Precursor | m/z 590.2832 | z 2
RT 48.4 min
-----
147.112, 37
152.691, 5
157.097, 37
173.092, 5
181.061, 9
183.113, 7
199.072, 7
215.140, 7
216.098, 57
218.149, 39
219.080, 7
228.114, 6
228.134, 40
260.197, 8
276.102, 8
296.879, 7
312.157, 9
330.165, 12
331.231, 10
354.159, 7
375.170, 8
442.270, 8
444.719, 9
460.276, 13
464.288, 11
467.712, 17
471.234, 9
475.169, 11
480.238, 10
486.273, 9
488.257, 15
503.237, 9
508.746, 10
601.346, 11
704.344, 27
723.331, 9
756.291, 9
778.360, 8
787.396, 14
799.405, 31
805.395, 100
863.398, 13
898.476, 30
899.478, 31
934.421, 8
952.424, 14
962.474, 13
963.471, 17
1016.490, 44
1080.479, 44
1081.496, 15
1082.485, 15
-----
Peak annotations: 147.112 y1 | 157.097 b2 | 218.149 y2 | 219.080 internal AM[+15.9949] | 228.134 b3 | 276.102 internal GAM[+15.9949] | 331.231 y3 | 375.170 b4 | 442.270 y4-H2O | 460.276 y4 | 467.712 y8-H2O^2 | 475.169 internal TDEE | 503.237 y9-H2O^2 | 704.344 y6 | 805.395 y7 | 934.421 y8-H2O | 952.424 y8 | 1016.490 y10-CH4SO | 1080.479 y10
Assignment: VGAM[+15.9949]TDEEIAK - firm
Monoisotopic mass: 1178.5489 Da | Mass error: +2.5 ppm | Intensity explained: 53% | Bonds covered: 9 of 10 | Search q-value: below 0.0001 | From protein: SPOR domain-containing protein (B9G79_02770, A0A1Z3N5A6) | Position in protein: 73-83 | Organism: Bdellovibrio bacteriovorus | Order taken from the database: D6-E7

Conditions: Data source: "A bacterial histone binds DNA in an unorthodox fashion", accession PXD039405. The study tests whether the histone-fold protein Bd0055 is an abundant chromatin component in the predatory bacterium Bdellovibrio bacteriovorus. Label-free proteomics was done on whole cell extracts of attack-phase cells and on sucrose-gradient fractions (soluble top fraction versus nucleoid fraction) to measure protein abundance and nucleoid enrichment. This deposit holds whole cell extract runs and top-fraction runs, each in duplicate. Recorded for this sample: organism: Bdellovibrio bacteriovorus; material: cells; extract: whole cell extract; method: Q Exactive, HCD, 120 min gradient. Cleavage enzyme: trypsin. Fragmentation: HCD.